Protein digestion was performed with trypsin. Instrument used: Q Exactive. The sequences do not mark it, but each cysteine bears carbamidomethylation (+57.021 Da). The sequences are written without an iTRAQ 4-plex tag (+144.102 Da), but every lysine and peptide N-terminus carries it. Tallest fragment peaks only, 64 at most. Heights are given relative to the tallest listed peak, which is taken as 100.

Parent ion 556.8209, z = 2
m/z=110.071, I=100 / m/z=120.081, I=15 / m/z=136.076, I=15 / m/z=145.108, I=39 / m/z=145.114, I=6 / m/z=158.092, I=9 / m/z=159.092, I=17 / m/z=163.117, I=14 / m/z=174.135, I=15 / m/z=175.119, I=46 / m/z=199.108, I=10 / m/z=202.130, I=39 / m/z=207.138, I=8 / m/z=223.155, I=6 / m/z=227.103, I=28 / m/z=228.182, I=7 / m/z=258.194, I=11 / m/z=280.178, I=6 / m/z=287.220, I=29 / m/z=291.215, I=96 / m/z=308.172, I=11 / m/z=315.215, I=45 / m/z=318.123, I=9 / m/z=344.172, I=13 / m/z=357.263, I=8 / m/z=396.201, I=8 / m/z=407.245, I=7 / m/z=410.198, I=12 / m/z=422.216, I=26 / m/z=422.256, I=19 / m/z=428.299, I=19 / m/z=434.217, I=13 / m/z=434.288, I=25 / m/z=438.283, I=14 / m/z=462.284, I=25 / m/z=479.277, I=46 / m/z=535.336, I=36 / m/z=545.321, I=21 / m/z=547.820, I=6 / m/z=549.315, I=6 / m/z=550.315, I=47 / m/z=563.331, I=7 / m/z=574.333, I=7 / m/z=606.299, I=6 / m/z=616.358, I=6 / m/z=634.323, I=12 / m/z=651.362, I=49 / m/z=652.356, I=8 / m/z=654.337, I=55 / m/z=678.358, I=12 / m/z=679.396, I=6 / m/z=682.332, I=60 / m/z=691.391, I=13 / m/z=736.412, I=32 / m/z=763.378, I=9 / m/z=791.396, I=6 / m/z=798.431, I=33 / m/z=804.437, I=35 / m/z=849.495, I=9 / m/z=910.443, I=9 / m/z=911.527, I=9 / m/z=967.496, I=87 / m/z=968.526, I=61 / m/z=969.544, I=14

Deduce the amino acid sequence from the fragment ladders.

The precursor sits at m/z 556.8209 with charge 2+, so the neutral mass is 1111.627 Da.

y ions, from the C-terminus, starting at water plus a proton (19.018):
y1 291.215: +272.197 = K(+144.10)
y2 422.256: +131.041 = M
y3 479.277: +57.021 = G
y4 550.315: +71.038 = A
y5 651.362: +101.047 = T
y6 798.431: +147.069 = F
From the end of the y ladder to the whole peptide (MH+): 314.20 = maybe A + V, or G + L/I, after taking off the terminal +144.10; order not shown

For the b series, read from the N-terminus and start from a proton (1.007):
b1 202.130: +201.123 = G with the terminal +144.10
b2 315.215: +113.085 = L/I
b3 462.284: +147.069 = F
b4 563.331: +101.047 = T
b? 691.391: +128.060 = maybe Q, or A + G; order not shown
Step from the final b ion to the whole peptide (MH+ - H2O): 403.23 = maybe K(+144.10) + M; order not shown

The matching peptide is GLFTAGMK; 1111.630 Da is its calculated mass. Caveat: nothing in these steps tells L from I.

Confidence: firm
Fragment ions:
mz,ion
120.08,imm. F
145.11,whole tag
174.14,a1
202.13,b1
287.22,a2
291.22,y1
315.22,b2
422.26,y2
434.29,a3
462.28,b3
479.28,y3
535.34,a4
545.32,b4-H2O
547.82,p-H2O^2
550.32,y4
563.33,b4
616.36,b5-H2O
651.36,y5
691.39,b6
798.43,y6